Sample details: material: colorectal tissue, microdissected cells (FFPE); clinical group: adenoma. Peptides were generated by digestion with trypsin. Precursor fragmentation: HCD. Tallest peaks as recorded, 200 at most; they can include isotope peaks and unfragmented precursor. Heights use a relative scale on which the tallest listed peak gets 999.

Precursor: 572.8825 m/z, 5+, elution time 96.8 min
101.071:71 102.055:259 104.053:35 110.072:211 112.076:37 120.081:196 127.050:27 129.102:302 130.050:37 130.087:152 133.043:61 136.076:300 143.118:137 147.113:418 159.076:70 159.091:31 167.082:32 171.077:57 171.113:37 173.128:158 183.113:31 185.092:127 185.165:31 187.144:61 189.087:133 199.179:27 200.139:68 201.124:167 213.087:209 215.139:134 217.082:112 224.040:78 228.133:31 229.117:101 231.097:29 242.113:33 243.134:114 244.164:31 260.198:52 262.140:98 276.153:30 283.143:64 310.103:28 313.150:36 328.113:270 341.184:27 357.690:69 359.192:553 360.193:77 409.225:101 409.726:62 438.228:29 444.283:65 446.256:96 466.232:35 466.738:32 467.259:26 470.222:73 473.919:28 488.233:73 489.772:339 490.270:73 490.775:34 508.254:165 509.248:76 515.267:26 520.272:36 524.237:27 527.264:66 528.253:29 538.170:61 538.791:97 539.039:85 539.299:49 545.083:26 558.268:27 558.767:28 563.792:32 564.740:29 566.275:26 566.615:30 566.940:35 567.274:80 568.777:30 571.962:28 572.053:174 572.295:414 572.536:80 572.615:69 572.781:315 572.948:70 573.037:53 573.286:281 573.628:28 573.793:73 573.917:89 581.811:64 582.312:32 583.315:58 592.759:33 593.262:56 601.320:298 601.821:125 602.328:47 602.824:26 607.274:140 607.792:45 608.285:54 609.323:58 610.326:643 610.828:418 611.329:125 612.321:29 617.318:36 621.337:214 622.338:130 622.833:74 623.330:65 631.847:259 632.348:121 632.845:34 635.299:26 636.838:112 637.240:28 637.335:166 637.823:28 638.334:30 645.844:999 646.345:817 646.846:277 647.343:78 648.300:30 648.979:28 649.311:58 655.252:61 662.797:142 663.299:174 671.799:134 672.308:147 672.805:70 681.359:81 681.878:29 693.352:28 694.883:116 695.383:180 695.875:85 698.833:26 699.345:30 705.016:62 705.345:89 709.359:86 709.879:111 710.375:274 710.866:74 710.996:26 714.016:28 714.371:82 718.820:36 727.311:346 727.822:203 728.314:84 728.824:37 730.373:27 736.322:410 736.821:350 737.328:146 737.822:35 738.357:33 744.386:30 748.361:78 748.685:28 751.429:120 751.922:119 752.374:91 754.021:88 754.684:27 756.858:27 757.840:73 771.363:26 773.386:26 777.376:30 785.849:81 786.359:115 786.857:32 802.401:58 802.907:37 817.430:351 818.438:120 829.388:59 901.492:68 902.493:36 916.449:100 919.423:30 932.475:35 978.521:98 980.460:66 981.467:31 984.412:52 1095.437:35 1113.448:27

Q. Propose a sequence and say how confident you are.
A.
- [Acetyl]-GKIDAKVHSPSGAVEEC[Carbamidomethyl]HVSELEPDK - very high, 99%

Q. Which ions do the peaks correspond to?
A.
147.113,y1
262.140,y2
359.192,y3
488.233,y4
601.320,y5
527.264,y9 2+
607.274,y10 2+
671.799,y11 2+
736.322,y12 2+
785.849,y13 2+
524.237,y13 3+
228.133,b2
171.113,b3 2+
446.256,b8 2+
489.772,b9 2+
581.811,b11 2+
610.326,b12 2+
645.844,b13 2+
695.383,b14 2+
648.979,b18 3+
754.021,b21 3+
129.102,y1-H2O
130.087,y1-NH3
341.184,y3-H2O
470.222,y4-H2O
583.315,y5-H2O
662.797,y11-H2O 2+
727.311,y12-H2O 2+
636.838,b13-H2O 2+
637.335,b13-NH3 2+
200.139,a2
167.082,int(SP-H2O)
185.092,int(SP)
189.087,int(SE-CO)
201.124,int(ID-CO)
213.087,int(PD)
215.139,int(EL-CO)
217.082,int(SE)
229.117,int(ID)
242.113,int(PSG)
243.134,int(EL)
313.150,int(PSGA)
102.055,immonium E
110.072,immonium H
133.043,immonium C(cam)
360.193,y3 iso1
490.270,b9 2+ iso1
490.775,b9 2+ iso2
582.312,b11 2+ iso1
602.328,y5 iso1
610.828,b12 2+ iso1
611.329,b12 2+ iso2
646.345,b13 2+ iso1
646.846,b13 2+ iso2
647.343,b13 2+ iso3
649.311,b18 3+ iso1
663.299,y11-H2O 2+ iso1
736.821,y12 2+ iso1
737.328,y12 2+ iso2

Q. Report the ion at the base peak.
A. That peak, m/z 645.844, is b13 2+: the first 13 residues (GKIDAKVHSPSGA), charge 2+.

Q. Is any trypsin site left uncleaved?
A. 2: after K2 and K6.